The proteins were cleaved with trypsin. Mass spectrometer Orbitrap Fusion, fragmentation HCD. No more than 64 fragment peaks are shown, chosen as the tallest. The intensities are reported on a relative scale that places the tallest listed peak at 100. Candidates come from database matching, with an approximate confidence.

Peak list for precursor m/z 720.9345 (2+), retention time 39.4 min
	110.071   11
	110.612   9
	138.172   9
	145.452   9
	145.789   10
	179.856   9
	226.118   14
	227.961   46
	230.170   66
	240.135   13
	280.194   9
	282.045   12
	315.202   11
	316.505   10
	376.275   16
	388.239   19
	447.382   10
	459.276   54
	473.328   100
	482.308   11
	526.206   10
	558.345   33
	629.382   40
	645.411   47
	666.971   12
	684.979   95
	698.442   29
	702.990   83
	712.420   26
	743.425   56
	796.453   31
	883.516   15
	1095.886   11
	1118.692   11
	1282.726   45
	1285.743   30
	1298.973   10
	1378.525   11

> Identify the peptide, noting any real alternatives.
[+229.1629]-SAAVANPQPK[+229.1629]
Probability correct: 0.99

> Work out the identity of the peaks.
y1 (376.275), y2 (473.328), y4 (698.442), y6 (883.516), b2 (388.239), b3 (459.276), b4 (558.345), b5 (629.382), b6 (743.425), precursor-NH3++ (712.420), intact tag (230.170)